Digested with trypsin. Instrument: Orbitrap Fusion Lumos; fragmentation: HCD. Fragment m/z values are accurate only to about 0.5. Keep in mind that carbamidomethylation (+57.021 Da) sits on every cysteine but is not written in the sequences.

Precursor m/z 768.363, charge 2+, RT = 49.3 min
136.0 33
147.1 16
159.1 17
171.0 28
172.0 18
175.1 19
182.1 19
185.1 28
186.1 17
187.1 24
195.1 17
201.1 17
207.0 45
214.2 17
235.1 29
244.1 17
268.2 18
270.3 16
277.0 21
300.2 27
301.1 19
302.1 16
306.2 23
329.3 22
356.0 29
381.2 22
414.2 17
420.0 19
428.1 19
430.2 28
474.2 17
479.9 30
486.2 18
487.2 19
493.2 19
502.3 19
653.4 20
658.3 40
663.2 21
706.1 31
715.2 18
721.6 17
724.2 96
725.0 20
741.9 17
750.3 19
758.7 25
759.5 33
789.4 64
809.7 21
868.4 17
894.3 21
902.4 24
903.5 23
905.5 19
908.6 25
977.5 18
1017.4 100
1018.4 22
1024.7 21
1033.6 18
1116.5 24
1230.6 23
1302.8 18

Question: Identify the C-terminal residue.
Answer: That is arginine (R).

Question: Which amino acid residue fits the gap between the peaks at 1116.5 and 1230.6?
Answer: The separation is 114.1, consistent with asparagine (N) at residue mass 114.0.

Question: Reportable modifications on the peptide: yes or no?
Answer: The answer is no.

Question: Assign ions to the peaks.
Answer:
| m/z | ion |
|---|---|
| 175.1 | y1 |
| 207.0 | a2 |
| 235.1 | b2 |
| 306.2 | b3 |
| 502.3 | b5-NH3 |
| 658.3 | y5 |
| 759.5 | p-H2O 2+ |
| 789.4 | y6 |
| 902.4 | y7 |
| 1017.4 | y8 |
| 1018.4 | y8 iso1 |
| 1116.5 | y9 |
| 1230.6 | y10 |

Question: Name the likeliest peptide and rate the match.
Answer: SFANVDIMPQEER (high)

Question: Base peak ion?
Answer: The ion at m/z 1017.4 is y8, corresponding to the last 8 residues (DIMPQEER), charge 1+.

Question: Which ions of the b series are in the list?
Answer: b2 and b3.

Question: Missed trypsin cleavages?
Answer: None were missed.

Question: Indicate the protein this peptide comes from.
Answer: Isoform 6 of Titin (TTN, Q8WZ42-6), residues 5266 to 5278.